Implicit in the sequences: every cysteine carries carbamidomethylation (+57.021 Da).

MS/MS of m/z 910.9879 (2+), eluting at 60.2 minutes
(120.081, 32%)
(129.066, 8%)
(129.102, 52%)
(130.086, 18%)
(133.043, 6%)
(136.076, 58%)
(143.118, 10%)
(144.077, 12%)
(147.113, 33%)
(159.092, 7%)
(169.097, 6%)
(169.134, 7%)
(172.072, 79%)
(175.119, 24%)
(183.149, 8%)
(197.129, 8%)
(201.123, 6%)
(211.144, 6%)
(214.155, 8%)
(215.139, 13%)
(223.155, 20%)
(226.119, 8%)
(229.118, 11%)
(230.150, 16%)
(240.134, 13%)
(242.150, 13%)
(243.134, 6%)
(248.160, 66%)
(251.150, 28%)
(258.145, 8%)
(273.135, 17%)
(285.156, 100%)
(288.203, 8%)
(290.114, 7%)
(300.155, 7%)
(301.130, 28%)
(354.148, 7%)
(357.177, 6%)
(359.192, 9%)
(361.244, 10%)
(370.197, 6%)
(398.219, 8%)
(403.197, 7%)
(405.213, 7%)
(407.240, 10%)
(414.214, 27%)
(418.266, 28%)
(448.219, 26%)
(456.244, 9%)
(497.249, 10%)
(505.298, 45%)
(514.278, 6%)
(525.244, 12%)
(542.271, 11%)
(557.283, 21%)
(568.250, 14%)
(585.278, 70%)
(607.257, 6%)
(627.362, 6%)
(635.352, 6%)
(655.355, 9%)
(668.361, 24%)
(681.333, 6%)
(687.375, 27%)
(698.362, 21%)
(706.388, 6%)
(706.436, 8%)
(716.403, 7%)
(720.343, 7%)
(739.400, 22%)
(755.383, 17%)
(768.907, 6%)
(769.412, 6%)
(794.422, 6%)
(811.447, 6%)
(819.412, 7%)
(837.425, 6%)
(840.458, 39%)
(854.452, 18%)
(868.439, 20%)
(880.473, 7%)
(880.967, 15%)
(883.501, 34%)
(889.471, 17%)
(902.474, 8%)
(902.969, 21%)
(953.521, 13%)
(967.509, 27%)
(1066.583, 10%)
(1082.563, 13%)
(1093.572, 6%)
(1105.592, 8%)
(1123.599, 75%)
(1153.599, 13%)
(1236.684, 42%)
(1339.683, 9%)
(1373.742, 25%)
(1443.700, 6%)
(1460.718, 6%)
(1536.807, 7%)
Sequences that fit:
1) [Carbamyl]-QLYHLGVVEAYSGLTK (confidence 99%)
Backbone bonds with an ion: 15 of 15; Protein match: ATP-dependent RNA helicase A (DHX9, Q08211); Species: Homo sapiens; Measured neutral mass: 1819.961 Da; Stretches of unproven order: none
Annotation: 147.113 = y1 | 248.160 = y2 | 361.244 = y3 | 418.266 = y4 | 505.298 = y5 | 668.361 = y6 | 739.400 = y7 | 868.439 = y8 | 967.509 = y9 | 1066.583 = y10 | 1123.599 = y11 | 1236.684 = y12 | 1373.742 = y13 | 687.375 = y13^2+ | 1536.807 = y14 | 768.907 = y14^2+ | 172.072 = b1 | 285.156 = b2 | 448.219 = b3 | 585.278 = b4 | 698.362 = b5 | 755.383 = b6 | 854.452 = b7 | 953.521 = b8 | 1082.563 = b9 | 1153.599 = b10 | 1460.718 = b13 | 129.102 = y1-H2O | 130.086 = y1-NH3 | 230.150 = y2-H2O | 1105.592 = y11-H2O | 568.250 = b4-NH3 | 681.333 = b5-NH3 | 837.425 = b7-NH3 | 1443.700 = b13-NH3 | 144.077 = a1 | 557.283 = a4 | 902.474 = precursor-NH3^2+ | 197.129 = internal LT-H2O | 201.123 = internal VE-CO | 215.139 = internal LT | 223.155 = internal HL-CO | 229.118 = internal VE | 240.134 = internal SGL-H2O | 251.150 = internal HL | 258.145 = internal SGL | 273.135 = internal YH-CO | 300.155 = internal VEA | 301.130 = internal YH | 359.192 = internal SGLT | 407.240 = internal HLGV | 414.214 = internal LYH | 136.076 = imm(Y) | 769.412 = y14^2+ 13C

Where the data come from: The sample was prepared from Homo sapiens. Recorded for this sample: clinical group: histologically normal; time: fetal; material: heart; extract: basic reversed-phase peptide fractionation; method: basic reversed-phase fractionation, LTQ Orbitrap Elite; fraction: 25. Digestion protease: trypsin. How were the ions fragmented? By HCD.